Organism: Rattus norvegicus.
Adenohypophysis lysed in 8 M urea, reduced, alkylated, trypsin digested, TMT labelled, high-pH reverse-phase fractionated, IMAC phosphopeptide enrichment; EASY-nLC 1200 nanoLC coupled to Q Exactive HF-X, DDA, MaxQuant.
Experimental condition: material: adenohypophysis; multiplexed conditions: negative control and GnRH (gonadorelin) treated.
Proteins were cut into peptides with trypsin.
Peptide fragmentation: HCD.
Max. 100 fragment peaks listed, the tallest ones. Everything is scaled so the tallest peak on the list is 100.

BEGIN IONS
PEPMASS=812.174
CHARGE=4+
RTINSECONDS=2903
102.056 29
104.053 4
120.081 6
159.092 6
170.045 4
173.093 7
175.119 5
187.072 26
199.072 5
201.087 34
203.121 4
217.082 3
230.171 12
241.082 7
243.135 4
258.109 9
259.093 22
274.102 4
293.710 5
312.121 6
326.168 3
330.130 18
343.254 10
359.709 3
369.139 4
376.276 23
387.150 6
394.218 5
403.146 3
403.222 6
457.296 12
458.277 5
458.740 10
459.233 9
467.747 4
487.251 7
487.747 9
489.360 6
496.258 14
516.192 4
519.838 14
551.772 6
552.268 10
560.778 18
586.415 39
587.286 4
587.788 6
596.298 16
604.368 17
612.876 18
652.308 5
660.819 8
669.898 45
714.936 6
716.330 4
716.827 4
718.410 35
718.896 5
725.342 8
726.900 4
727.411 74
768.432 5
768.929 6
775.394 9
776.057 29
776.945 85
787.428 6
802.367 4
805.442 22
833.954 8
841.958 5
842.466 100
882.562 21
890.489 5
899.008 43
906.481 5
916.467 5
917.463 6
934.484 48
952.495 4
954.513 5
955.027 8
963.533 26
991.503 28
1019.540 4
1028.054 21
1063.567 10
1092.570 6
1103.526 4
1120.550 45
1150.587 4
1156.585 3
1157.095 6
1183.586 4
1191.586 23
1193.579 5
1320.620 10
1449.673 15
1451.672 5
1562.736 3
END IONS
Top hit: [TMT6plex]-LNFNSEGEAEELMVDNWRPAQPLK[TMT6plex] - secure, 99%
PTMs: a TMT 6/10/11-plex tag on the N-terminus and a TMT 6/10/11-plex tag on K24
Molecular formula: C138[13C]8H227N35[15N]2O44S
Matched intensity: 78%
Bond coverage: 21 of 23
Source protein: Carbonic anhydrase 2 (Ca2, P27139)
Position in protein: 228-251
Taxon: Rattus norvegicus
Neutral mass: 3244.667 Da
Annotated peaks:
842.466 y12^2
776.945 y11^2
727.411 y10^2
934.484 b6
669.898 y9^2
1120.550 b8
899.008 y13^2
586.415 y3
718.410 b4
201.087 internal EA
102.056 imm E
991.503 b7
963.533 y14^2
187.072 internal EG
376.276 y1
1191.586 b9
805.442 b5
259.093 internal EE
882.562 y6
1028.054 y15^2
330.130 internal EAE
612.876 y8^2
604.368 b3
1449.673 b11
519.838 y7^2
230.171 intact tag
457.296 b2
1063.567 y16^2
1320.620 b10
343.254 b1
258.109 internal GEA
833.954 y12-NH3^2
241.082 internal EE-H2O
173.093 internal EA-CO
917.463 b6-NH3
787.428 b5-H2O
159.092 imm W
312.121 internal EAE-H2O
120.081 imm F
387.150 internal EGEA
768.929 y11-NH3^2 13C
489.360 y2
718.896 y10-NH3^2
293.710 y3^2
199.072 internal SE-H2O
890.489 y13-NH3^2
768.432 y11-NH3^2
916.467 b6-H2O
104.053 imm M
1103.526 b8-NH3
274.102 internal SEG
1019.540 y15-NH3^2
243.135 internal EL
217.082 internal SE
403.146 internal SEGE